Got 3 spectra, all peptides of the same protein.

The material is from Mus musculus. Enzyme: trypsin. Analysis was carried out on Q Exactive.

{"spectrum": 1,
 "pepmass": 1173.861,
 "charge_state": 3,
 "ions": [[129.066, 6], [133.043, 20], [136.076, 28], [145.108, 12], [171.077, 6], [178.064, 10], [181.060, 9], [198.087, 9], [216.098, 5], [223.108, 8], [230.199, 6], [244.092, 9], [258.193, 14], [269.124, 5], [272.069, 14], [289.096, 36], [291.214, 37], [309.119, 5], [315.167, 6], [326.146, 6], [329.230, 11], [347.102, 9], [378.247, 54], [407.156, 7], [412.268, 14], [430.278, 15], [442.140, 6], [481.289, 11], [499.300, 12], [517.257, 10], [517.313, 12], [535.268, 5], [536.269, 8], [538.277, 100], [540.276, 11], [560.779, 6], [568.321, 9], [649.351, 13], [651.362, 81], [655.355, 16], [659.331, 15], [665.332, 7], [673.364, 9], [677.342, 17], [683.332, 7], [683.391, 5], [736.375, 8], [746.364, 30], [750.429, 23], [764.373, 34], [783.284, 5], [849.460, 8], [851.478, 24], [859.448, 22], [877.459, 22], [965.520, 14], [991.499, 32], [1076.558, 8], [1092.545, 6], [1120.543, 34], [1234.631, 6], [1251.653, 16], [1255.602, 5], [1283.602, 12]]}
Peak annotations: y1 +K(itraq4) = 291.214 | y2 +S = 378.247 | y3 +C(cam) = 538.277 | y4 +I = 651.362 | y5 +V = 750.429 | y6 +T = 851.478 | y7 +N = 965.520 | y10 +GTQ = 1251.653 | b1 +(itraq4)-L = 258.193 | b2 +A = 329.230 | b3 +T = 430.278 | b4 +S = 517.313 | b5 +C(cam) = 677.342 | b6 +S = 764.373 | b7 +L = 877.459 | b8 +N = 991.499 | b9 +E = 1120.543 | b10 +Y = 1283.602 | y8-NH3 = 1076.558 | y10-NH3 = 1234.631 | b3-H2O = 412.268 | b4-H2O = 499.300 | b5-H2O = 659.331 | b6-H2O = 746.364 | b7-H2O = 859.448 | a1 = 230.199 | a6 = 736.375 | a7 = 849.460 | a9 = 1092.545 | int. NT-H2O = 198.087 | int. NT = 216.098 | int. NE = 244.092 | int. C(cam)Q = 289.096 | int. SLN = 315.167 | int. GEC(cam) = 347.102 | int. NEY = 407.156 | immonium C(cam) = 133.043 | immonium Y = 136.076 | intact tag = 145.108
Call: (itraq4)-LATSC(cam)SLNEYGEC(cam)QC(cam)TSYGTQNTVIC(cam)SK(itraq4) [confident, 99%]

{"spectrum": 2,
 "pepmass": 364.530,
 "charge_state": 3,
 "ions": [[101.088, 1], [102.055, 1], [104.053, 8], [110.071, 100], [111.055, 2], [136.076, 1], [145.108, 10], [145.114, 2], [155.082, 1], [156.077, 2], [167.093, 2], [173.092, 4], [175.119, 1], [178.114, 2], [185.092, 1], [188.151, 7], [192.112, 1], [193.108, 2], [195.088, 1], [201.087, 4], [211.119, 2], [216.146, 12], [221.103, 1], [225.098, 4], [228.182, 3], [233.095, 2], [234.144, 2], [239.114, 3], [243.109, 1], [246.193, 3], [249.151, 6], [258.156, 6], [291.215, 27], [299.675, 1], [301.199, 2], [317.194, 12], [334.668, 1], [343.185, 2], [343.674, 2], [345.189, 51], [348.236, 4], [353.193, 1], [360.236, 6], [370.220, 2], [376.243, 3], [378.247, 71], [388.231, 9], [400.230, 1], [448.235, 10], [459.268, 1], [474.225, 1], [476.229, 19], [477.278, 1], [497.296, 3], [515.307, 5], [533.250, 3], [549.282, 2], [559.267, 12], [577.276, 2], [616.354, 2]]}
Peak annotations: y1 +K(itraq4) = 291.215 | y2 +S = 378.247 | y3 +H = 515.307 | y3(2+) = 258.156 | y4 +T = 616.354 | b1 +(itraq4)-A = 216.146 | b2 +E = 345.189 | b3 +M = 476.229 | b4 +T = 577.276 | y2-H2O = 360.236 | y3-H2O = 497.296 | y3-H2O(2+) = 249.151 | y4-H2O(2+) = 299.675 | b4-H2O = 559.267 | a1 = 188.151 | a2 = 317.194 | a3 = 448.235 | a4 = 549.282 | int. TH-CO = 211.119 | int. TH-H2O = 221.103 | int. HS = 225.098 | int. MT = 233.095 | int. TH = 239.114 | immonium E = 102.055 | immonium M = 104.053 | immonium H = 110.071 | intact tag = 145.108
Call: (itraq4)-AEMTHSK(itraq4) [confident, 99%]

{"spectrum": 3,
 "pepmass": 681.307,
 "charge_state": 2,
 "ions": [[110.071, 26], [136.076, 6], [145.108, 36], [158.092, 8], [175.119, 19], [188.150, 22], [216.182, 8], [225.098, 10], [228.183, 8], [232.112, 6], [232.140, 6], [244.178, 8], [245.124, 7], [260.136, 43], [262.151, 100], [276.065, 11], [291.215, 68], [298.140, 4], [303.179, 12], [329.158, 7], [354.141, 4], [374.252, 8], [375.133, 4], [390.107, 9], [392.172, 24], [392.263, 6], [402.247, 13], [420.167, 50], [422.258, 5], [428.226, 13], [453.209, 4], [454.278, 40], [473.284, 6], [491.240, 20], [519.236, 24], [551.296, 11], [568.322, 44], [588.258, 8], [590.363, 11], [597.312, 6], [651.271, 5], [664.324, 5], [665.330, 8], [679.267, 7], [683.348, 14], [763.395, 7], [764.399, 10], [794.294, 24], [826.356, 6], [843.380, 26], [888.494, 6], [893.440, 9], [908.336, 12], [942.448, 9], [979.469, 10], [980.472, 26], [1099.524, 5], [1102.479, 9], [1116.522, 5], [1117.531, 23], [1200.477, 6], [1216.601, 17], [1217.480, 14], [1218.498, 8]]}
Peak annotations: y1 +K(itraq4) = 291.215 | y2 +Y = 454.278 | y3 +N = 568.322 | y4 +D = 683.348 | y5 +C(cam) = 843.380 | y6 +V = 942.448 | y7 +C(cam) = 1102.479 | b1 +(itraq4)-D = 260.136 | b2 +C(cam) = 420.167 | b3 +V = 519.236 | b4 +C(cam) = 679.267 | b5 +D = 794.294 | b6 +N = 908.336 | y3-NH3 = 551.296 | y5-NH3 = 826.356 | a1 = 232.140 | a2 = 392.172 | a3 = 491.240 | a4 = 651.271 | int. C(cam)D = 276.065 | int. VC(cam)D = 375.133 | int. C(cam)DN = 390.107 | immonium Y = 136.076 | intact tag = 145.108
Call: (itraq4)-DC(cam)VC(cam)DNYK(itraq4) [confident, 99%]

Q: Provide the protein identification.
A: Epithelial cell adhesion molecule (Epcam, Q99JW5).

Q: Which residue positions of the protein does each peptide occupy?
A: DCVCDNYK (26-33), LATSCSLNEYGECQCTSYGTQNTVICSK (34-61), AEMTHSK (71-77).

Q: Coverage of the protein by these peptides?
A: They cover 43 of 315 residues (14%).